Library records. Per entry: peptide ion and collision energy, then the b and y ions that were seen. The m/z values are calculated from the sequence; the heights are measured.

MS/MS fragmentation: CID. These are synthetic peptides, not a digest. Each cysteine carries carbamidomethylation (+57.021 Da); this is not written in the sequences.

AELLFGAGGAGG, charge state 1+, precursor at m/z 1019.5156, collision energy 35
<pre>
Peak: 389.18 / 2 <y6>
Peak: 446.20 / 10 <y7>
Peak: 574.32 / 4 <b5>
Peak: 593.27 / 19 <y8>
Peak: 631.34 / 5 <b6>
Peak: 702.38 / 23 <b7>
Peak: 706.35 / 8 <y9>
Peak: 759.40 / 17 <b8>
Peak: 816.43 / 25 <b9>
Peak: 819.44 / 9 <y10>
Peak: 887.46 / 100 <b10>
Peak: 944.48 / 34 <b11>
Peak: 948.48 / 6 <y11>
</pre>

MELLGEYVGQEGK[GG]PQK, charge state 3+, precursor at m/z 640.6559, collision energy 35
<pre>
Peak: 261.09 / 16 <b2>
Peak: 372.22 / 11 <y3>
Peak: 374.17 / 15 <b3>
Peak: 487.26 / 5 <b4>
Peak: 493.26 / 3 <y8^2>
Peak: 542.79 / 3 <y9^2>
Peak: 544.28 / 2 <b5>
Peak: 614.36 / 4 <y4>
Peak: 624.32 / 7 <y10^2>
Peak: 671.38 / 5 <y5>
Peak: 673.32 / 4 <b6>
Peak: 688.84 / 4 <y11^2>
Peak: 717.35 / 62 <y12^2>
Peak: 773.90 / 26 <y13^2>
Peak: 774.87 / 18 <b13^2>
Peak: 800.43 / 4 <y6>
Peak: 830.44 / 100 <y14^2>
Peak: 836.39 / 2 <b7>
Peak: 894.96 / 13 <y15^2>
Peak: 928.48 / 1 <y7>
Peak: 935.45 / 2 <b8>
Peak: 985.51 / 5 <y8>
Peak: 1084.57 / 1 <y9>
</pre>

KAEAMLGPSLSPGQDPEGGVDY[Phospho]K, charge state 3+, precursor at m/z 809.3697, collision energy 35
<pre>
Peak: 390.14 / 8 <y2>
Peak: 400.22 / 1 <b4>
Peak: 424.17 / 1 <y7^2>
Peak: 443.23 / 1 <b9^2>
Peak: 472.69 / 9 <y8^2>
Peak: 499.77 / 2 <b10^2>
Peak: 505.17 / 6 <y3>
Peak: 530.21 / 3 <y9^2>
Peak: 531.26 / 6 <b5>
Peak: 543.29 / 5 <b11^2>
Peak: 594.23 / 2 <y10^2>
Peak: 604.24 / 2 <y4>
Peak: 622.75 / 1 <y11^2>
Peak: 644.34 / 11 <b6>
Peak: 661.26 / 3 <y5>
Peak: 671.27 / 100 <y12^2>
Peak: 684.35 / 6 <b14^2>
Peak: 701.37 / 8 <b7>
Peak: 714.79 / 32 <y13^2>
Peak: 718.28 / 8 <y6>
Peak: 741.87 / 7 <b15^2>
Peak: 771.33 / 7 <y14^2>
Peak: 790.39 / 2 <b16^2>
Peak: 798.42 / 5 <b8>
Peak: 847.32 / 1 <y7>
Peak: 854.91 / 4 <b17^2>
Peak: 863.37 / 4 <y16^2>
Peak: 883.42 / 3 <b18^2>
Peak: 885.45 / 3 <b9>
Peak: 891.88 / 7 <y17^2>
Peak: 944.38 / 24 <y8>
Peak: 948.42 / 5 <y18^2>
Peak: 961.47 / 7 <b20^2>
Peak: 998.53 / 13 <b10>
Peak: 1013.95 / 2 <y19^2>
Peak: 1018.98 / 2 <b21^2>
Peak: 1049.46 / 2 <y20^2>
Peak: 1059.40 / 8 <y9>
Peak: 1085.57 / 40 <b11>
Peak: 1113.98 / 2 <y21^2>
Peak: 1140.50 / 3 <b22^2>
Peak: 1149.50 / 1 <y22^2>
Peak: 1244.48 / 3 <y11>
Peak: 1341.54 / 10 <y12>
Peak: 1428.57 / 2 <y13>
Peak: 1482.73 / 1 <b15>
</pre>

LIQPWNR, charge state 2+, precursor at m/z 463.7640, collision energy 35
<pre>
Peak: 175.12 / 2 <y1>
Peak: 227.18 / 24 <b2>
Peak: 289.16 / 5 <y2>
Peak: 350.68 / 41 <y5^2>
Peak: 355.23 / 52 <b3>
Peak: 407.22 / 3 <y6^2>
Peak: 475.24 / 2 <y3>
Peak: 572.29 / 100 <y4>
Peak: 700.35 / 57 <y5>
</pre>

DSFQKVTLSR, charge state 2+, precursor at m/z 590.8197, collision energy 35
<pre>
Peak: 175.12 / 2 <y1>
Peak: 262.15 / 7 <y2>
Peak: 350.13 / 4 <b3>
Peak: 352.23 / 2 <y6^2>
Peak: 375.24 / 9 <y3>
Peak: 416.26 / 4 <y7^2>
Peak: 460.25 / 4 <b8^2>
Peak: 476.28 / 62 <y4>
Peak: 478.19 / 8 <b4>
Peak: 489.79 / 33 <y8^2>
Peak: 533.31 / 100 <y9^2>
Peak: 575.35 / 76 <y5>
Peak: 606.29 / 3 <b5>
Peak: 703.45 / 59 <y6>
Peak: 705.36 / 21 <b6>
Peak: 806.40 / 4 <b7>
Peak: 831.50 / 23 <y7>
Peak: 919.49 / 4 <b8>
Peak: 978.57 / 3 <y8>
Peak: 1006.52 / 2 <b9>
</pre>

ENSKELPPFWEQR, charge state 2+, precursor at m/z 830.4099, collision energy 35
<pre>
Peak: 303.18 / 2 <y2>
Peak: 432.22 / 4 <y3>
Peak: 459.22 / 2 <b4>
Peak: 588.26 / 2 <b5>
Peak: 618.30 / 8 <y4>
Peak: 665.35 / 11 <y10^2>
Peak: 701.35 / 18 <b6>
Peak: 765.37 / 4 <y5>
Peak: 798.40 / 2 <b7>
Peak: 862.42 / 5 <y6>
Peak: 959.47 / 100 <y7>
Peak: 1042.52 / 2 <b9>
Peak: 1072.56 / 9 <y8>
Peak: 1201.60 / 5 <y9>
Peak: 1228.60 / 2 <b10>
Peak: 1357.64 / 1 <b11>
</pre>

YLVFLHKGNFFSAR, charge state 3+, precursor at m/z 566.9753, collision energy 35
<pre>
Peak: 277.15 / 22 <b2>
Peak: 333.19 / 3 <y3>
Peak: 376.22 / 5 <b3>
Peak: 463.75 / 8 <y8^2>
Peak: 480.26 / 6 <y4>
Peak: 523.29 / 5 <b4>
Peak: 532.28 / 20 <y9^2>
Peak: 536.80 / 4 <b9^2>
Peak: 588.82 / 16 <y10^2>
Peak: 610.33 / 2 <b10^2>
Peak: 627.32 / 3 <y5>
Peak: 636.38 / 2 <b5>
Peak: 662.35 / 60 <y11^2>
Peak: 683.87 / 3 <b11^2>
Peak: 711.89 / 100 <y12^2>
Peak: 741.37 / 1 <y6>
Peak: 768.43 / 7 <y13^2>
Peak: 773.43 / 3 <b6>
Peak: 798.39 / 7 <y7>
Peak: 926.48 / 3 <y8>
</pre>

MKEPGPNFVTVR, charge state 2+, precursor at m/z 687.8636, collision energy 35
<pre>
Peak: 260.14 / 9 <b2>
Peak: 375.24 / 6 <y3>
Peak: 389.19 / 39 <b3>
Peak: 416.74 / 2 <y7^2>
Peak: 445.25 / 2 <y8^2>
Peak: 474.30 / 4 <y4>
Peak: 493.77 / 18 <y9^2>
Peak: 543.26 / 1 <b5>
Peak: 558.30 / 6 <y10^2>
Peak: 621.37 / 4 <y5>
Peak: 622.34 / 5 <y11^2>
Peak: 832.47 / 4 <y7>
Peak: 889.49 / 4 <y8>
Peak: 986.54 / 100 <y9>
Peak: 1000.49 / 2 <b9>
Peak: 1115.58 / 19 <y10>
Peak: 1200.61 / 5 <b11>
</pre>

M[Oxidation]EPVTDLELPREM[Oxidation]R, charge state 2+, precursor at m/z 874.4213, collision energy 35
<pre>
Peak: 530.28 / 43 <y8^2>
Peak: 689.28 / 29 <b6>
Peak: 704.35 / 71 <y5>
Peak: 736.38 / 100 <y12^2>
Peak: 817.43 / 29 <y6>
Peak: 1059.56 / 57 <y8>
Peak: 1426.69 / 29 <b12>
</pre>

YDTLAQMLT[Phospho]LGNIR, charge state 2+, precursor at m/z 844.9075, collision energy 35
<pre>
Peak: 279.10 / 2 <b2>
Peak: 288.20 / 6 <y2>
Peak: 380.15 / 6 <b3>
Peak: 402.25 / 18 <y3>
Peak: 433.73 / 2 <y7^2>
Peak: 459.27 / 100 <y4>
Peak: 493.23 / 3 <b4>
Peak: 563.28 / 2 <y9^2>
Peak: 564.27 / 13 <b5>
Peak: 572.35 / 29 <y5>
Peak: 598.80 / 2 <y10^2>
Peak: 655.34 / 30 <y11^2>
Peak: 692.33 / 12 <b6>
Peak: 705.86 / 7 <y12^2>
Peak: 753.37 / 42 <y6>
Peak: 763.38 / 3 <y13^2>
Peak: 823.37 / 21 <b7>
Peak: 866.45 / 17 <y7>
Peak: 936.45 / 21 <b8>
Peak: 997.49 / 32 <y8>
Peak: 1117.46 / 2 <b9>
Peak: 1125.55 / 5 <y9>
Peak: 1196.59 / 24 <y10>
Peak: 1230.55 / 13 <b10>
Peak: 1287.57 / 7 <b11>
Peak: 1309.67 / 3 <y11>
Peak: 1401.61 / 5 <b12>
Peak: 1514.70 / 7 <b13>
</pre>

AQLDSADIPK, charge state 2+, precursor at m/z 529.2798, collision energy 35
<pre>
Peak: 200.10 / 31 <b2>
Peak: 244.17 / 22 <y2>
Peak: 313.19 / 13 <b3>
Peak: 357.25 / 6 <y3>
Peak: 428.21 / 6 <b4>
Peak: 429.73 / 1 <y8^2>
Peak: 472.28 / 3 <y4>
Peak: 493.76 / 5 <y9^2>
Peak: 515.25 / 2 <b5>
Peak: 543.31 / 4 <y5>
Peak: 586.28 / 2 <b6>
Peak: 630.35 / 11 <y6>
Peak: 701.31 / 6 <b7>
Peak: 745.37 / 45 <y7>
Peak: 814.39 / 33 <b8>
Peak: 858.46 / 100 <y8>
</pre>

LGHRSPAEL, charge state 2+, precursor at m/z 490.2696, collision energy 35
<pre>
Peak: 261.14 / 1 <y2>
Peak: 308.17 / 2 <b3>
Peak: 360.20 / 8 <b7^2>
Peak: 405.22 / 41 <y7^2>
Peak: 424.72 / 100 <b8^2>
Peak: 429.23 / 5 <y4>
Peak: 433.73 / 22 <y8^2>
Peak: 464.27 / 8 <b4>
Peak: 516.27 / 3 <y5>
Peak: 551.30 / 6 <b5>
Peak: 648.36 / 1 <b6>
Peak: 672.37 / 7 <y6>
Peak: 719.39 / 11 <b7>
Peak: 809.43 / 1 <y7>
Peak: 848.44 / 6 <b8>
Peak: 866.45 / 2 <y8>
</pre>